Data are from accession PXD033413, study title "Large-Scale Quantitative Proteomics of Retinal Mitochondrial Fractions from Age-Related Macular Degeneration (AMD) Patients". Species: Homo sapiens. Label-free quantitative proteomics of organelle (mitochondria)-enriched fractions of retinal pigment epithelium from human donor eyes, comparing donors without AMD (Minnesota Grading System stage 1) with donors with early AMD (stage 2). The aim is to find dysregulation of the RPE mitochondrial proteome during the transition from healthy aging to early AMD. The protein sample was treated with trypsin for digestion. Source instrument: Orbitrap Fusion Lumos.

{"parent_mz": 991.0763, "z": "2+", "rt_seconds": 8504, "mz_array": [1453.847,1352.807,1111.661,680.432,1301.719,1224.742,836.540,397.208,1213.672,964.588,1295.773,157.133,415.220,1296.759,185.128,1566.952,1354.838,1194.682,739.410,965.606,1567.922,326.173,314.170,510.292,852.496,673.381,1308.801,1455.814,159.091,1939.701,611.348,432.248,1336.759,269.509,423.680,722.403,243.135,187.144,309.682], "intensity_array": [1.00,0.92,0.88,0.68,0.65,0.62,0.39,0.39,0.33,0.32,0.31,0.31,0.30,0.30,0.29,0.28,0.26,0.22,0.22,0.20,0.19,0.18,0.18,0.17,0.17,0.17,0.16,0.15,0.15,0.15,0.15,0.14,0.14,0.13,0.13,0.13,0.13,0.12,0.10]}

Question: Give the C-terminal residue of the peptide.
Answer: Valine, i.e. V.

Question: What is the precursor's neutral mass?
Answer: Taking the proton mass 1.00728 off the m/z and then multiplying by 2 gives 1980.138 Da.

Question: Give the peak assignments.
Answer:
| m/z | ion |
|---|---|
| 680.432 | y7 |
| 836.540 | y8 +R |
| 964.588 | y9 +Q |
| 1111.661 | y10 +F |
| 1224.742 | y11 +L |
| 1295.773 | y12 +A |
| 1352.807 | y13 +G |
| 1453.847 | y14 +T |
| 1566.952 | y15 +L |
| 185.128 | b2 +AL |
| 314.170 | b3 +E |
| 415.220 | b4 +T |
| 1301.719 | b12 |
| 397.208 | b4-H2O |
| 510.292 | b5-H2O |
| 611.348 | b6-H2O |
| 157.133 | a2 |
| 243.135 | internal LE |

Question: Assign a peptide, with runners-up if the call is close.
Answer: ALETLTGALFQRPPLIAAV, probability 0.99

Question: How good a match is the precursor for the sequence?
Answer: Compared with the calculated m/z (991.0777), the error amounts to -1.4 ppm.

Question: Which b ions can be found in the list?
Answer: b2, b3, b4 and b12.